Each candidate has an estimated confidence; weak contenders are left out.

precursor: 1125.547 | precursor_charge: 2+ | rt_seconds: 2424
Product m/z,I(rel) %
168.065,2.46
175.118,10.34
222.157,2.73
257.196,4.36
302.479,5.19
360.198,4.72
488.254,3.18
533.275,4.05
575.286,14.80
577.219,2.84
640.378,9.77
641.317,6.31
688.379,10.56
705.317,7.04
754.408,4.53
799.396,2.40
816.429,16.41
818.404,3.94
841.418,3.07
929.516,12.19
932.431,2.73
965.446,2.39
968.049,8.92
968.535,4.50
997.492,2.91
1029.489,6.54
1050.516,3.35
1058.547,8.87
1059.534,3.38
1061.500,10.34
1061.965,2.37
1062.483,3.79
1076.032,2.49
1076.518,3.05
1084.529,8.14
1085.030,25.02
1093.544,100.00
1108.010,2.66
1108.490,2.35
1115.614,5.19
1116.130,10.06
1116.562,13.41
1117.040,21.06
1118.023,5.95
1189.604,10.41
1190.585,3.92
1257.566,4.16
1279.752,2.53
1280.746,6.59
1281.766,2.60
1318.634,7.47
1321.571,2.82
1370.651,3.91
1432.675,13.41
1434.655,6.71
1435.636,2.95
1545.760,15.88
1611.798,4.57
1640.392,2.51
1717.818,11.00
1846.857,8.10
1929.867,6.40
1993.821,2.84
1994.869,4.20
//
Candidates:
* KKM(+15.99)EGDLNEMEIQLSQANR (confidence 99%)
Theoretical neutral mass: 2249.0780 Da; Bond coverage: 15 of 18; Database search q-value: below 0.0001; Measured neutral mass: 2249.079 Da; Order taken from the database: G5-D6, A17-N18
Fragment ions:
y1+ 175.118
b2+ 257.196
y3+ 360.198
y4+ 488.254
b4+ 533.275
y5+ 575.286
y6+ 688.379
b6+ 705.317
b7-CH4SO+ 754.408
y7-NH3+ 799.396
y7+ 816.429
b7+ 818.404
y8+ 929.516
b9-CH4SO+ 997.492
b18-H2O++ 1029.489
y9+ 1058.547
b9+ 1061.500
p-CH4SO++ 1093.544
p-NH3++ 1117.040
y10+ 1189.604
b11-CH4SO+ 1257.566
y11+ 1318.634
b11+ 1321.571
b12-CH4SO+ 1370.651
y12+ 1432.675
b12+ 1434.655
y13+ 1545.760
b14-CH4SO+ 1611.798
y15+ 1717.818
y16+ 1846.857

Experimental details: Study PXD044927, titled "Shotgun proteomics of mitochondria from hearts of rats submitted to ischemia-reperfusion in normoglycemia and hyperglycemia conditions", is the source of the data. This one is from Rattus norvegicus. Conditions of this sample: material: cardiac mitochondria; treatment: ex vivo ischemia-reperfusion; medium: hyperglycemic Krebs-Henseleit buffer. The proteins underwent trypsin digestion. Instrument for these spectra: Q Exactive HF.